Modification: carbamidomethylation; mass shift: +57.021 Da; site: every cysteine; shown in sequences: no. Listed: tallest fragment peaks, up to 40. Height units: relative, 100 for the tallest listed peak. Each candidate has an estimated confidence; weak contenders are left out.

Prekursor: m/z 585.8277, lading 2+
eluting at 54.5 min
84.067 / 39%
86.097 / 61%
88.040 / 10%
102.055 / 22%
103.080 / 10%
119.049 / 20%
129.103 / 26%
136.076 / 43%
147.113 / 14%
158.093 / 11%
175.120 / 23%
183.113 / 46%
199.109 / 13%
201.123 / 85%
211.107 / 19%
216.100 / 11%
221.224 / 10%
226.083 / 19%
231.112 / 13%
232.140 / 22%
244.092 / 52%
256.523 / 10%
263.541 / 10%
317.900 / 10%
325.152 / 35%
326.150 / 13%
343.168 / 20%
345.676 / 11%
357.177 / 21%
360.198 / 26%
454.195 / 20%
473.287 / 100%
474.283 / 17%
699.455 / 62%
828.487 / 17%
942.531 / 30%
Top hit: EVNELILQGR
Assignment confidence: high, 99%
Other contenders: none in contention
Backbone bonds with an ion: 7 of 9 | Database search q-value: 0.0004 | Neutral mass: 1169.641 Da
Peak annotations:
imm. L/I	86.097
a1	102.055
y1-NH3	158.093
y1	175.120
a2	201.123
b2-H2O	211.107
int(NE-H2O)	226.083
y2	232.140
int(NE)	244.092
b3-H2O	325.152
y3-NH3	343.168
int(NEL)	357.177
y3	360.198
b4-H2O	454.195
y4	473.287
y6	699.455
y7	828.487
y8	942.531

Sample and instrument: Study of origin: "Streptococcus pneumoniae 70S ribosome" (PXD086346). This one is from Streptococcus pneumoniae TIGR4. Sample details: strain: TIGR4; material: purified 70S ribosome; genotype: wild type; extract: in-gel trypsin digest, three gel slices. The sample was digested using trypsin. The spectra were recorded on Q Exactive HF.